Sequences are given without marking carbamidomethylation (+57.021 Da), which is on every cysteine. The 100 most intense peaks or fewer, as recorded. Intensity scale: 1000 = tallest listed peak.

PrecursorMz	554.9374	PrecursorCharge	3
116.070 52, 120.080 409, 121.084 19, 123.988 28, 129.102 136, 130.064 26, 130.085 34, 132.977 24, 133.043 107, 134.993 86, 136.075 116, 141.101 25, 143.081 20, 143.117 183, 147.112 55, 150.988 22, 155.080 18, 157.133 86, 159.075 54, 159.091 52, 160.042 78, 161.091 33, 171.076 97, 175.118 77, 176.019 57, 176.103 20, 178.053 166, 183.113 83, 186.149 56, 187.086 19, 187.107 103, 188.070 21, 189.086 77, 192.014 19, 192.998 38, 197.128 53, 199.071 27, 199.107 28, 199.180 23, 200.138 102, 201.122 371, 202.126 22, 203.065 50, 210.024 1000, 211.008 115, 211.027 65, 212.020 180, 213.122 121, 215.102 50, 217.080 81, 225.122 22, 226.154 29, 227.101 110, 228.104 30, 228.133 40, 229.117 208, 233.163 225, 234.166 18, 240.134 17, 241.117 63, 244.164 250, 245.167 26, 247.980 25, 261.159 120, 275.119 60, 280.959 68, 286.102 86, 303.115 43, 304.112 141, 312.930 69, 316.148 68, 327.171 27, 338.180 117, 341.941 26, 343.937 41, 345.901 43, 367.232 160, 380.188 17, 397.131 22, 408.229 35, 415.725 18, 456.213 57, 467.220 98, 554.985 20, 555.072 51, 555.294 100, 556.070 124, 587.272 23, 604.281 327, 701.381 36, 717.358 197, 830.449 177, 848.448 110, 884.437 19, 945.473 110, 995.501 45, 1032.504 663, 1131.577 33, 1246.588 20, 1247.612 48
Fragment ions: y8 1032.50; a2 201.12; y4 604.28; b2 229.12; y5 717.36; y6 830.45; STD internal 304.11; y2 338.18; imm Y 136.08; y7 945.47; y3 467.22; STD-H2O internal 286.10; y1 175.12; b3 316.15; y9 1131.58; a2 M+1 202.13; y10 1246.59; y6^2 415.73; LHQ[Deamidated] internal 380.19
Candidate sequences:
  VESTDVSDLLHQ[Deamidated]YR [secure, 99%]
Modified residues: deamidation on Q12; Theoretical neutral mass: 1661.7897 Da; Precursor mass error: +0.4 ppm; Bond coverage: 12 of 13; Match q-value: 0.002; Protein's organism: Homo sapiens; Neutral mass: 1661.790 Da; Order not shown by the fragments: V1-E2

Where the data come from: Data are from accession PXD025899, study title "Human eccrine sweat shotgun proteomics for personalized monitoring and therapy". Organism: Homo sapiens. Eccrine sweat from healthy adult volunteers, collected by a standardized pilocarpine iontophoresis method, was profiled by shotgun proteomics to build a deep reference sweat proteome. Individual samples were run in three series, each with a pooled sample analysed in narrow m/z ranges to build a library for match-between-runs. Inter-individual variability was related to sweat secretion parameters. Sample details: material: eccrine sweat; clinical group: healthy. Digestion was done with trypsin. Note that the instrument was Q Exactive Plus. Fragment peaks have been charge-reduced to 1+ wherever their charge could be determined.